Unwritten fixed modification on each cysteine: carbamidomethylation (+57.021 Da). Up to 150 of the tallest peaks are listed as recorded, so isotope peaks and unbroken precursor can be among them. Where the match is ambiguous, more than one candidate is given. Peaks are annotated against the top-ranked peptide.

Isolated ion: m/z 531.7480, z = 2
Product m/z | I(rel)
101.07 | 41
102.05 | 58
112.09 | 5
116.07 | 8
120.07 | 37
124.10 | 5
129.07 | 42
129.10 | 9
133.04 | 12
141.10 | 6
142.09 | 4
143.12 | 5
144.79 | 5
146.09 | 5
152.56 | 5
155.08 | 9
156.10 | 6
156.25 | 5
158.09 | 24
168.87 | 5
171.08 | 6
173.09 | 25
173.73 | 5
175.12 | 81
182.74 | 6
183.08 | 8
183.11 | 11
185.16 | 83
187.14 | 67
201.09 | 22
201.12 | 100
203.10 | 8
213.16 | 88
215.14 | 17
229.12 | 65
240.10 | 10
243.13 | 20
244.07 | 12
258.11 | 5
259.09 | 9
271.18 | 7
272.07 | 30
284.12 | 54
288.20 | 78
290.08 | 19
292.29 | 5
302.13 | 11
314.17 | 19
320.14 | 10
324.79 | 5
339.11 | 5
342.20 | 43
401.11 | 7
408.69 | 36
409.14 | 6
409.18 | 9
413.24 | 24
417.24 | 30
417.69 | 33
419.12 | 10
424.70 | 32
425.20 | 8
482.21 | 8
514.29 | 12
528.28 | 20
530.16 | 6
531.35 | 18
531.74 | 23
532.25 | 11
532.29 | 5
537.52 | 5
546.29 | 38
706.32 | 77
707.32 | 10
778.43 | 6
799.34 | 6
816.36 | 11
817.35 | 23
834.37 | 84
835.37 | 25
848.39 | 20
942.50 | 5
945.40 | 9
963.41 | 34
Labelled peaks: 101.07 is imm(Q); 102.05 is imm(E); 112.09 is imm(R-NH3); 133.04 is imm(C(cam)); 158.09 is y1-NH3+; 175.12 is y1+; 201.12 is a2+; 215.14 is int EL-CO; 229.12 is b2+; 240.10 is int EQ-H2O; 243.13 is int EL; 258.11 is int EQ; 259.09 is int EE; 271.18 is y2-NH3+; 272.07 is int CE-H2O; 288.20 is y2+; 290.08 is int CE; 401.11 is int CEE-H2O; 408.69 is y6-H2O++; 409.18 is y6-H2O++ 13C; 417.24 is y3+; 417.69 is y6++; 419.12 is int CEE; 482.21 is y7++; 528.28 is y4-H2O+; 531.74 is precursor++; 532.25 is precursor++ 13C; 546.29 is y4+; 706.32 is y5+; 707.32 is y5+ 13C; 816.36 is y6-H2O+; 817.35 is y6-NH3+; 834.37 is y6+; 835.37 is y6+ 13C; 945.40 is y7-H2O+; 963.41 is y7+
Peptide matches:
1. VEQCEELR, very strong
Modified residues: only the fixed ones
Molecular formula: C42H71N13O17S
Mass error: +0.3 ppm
Observed mass: 1061.481 Da
Residues whose order the peaks leave open: none

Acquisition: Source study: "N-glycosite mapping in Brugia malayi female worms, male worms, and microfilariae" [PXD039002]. Taxon: Brugia malayi. Sample conditions: material: whole worms; time: adult female; treatment: PNGase F deglycosylation in 18O water; extract: total tryptic peptides (no enrichment). Peptides were produced with trypsin as the protease. Note that the data were acquired on Q Exactive with HCD fragmentation.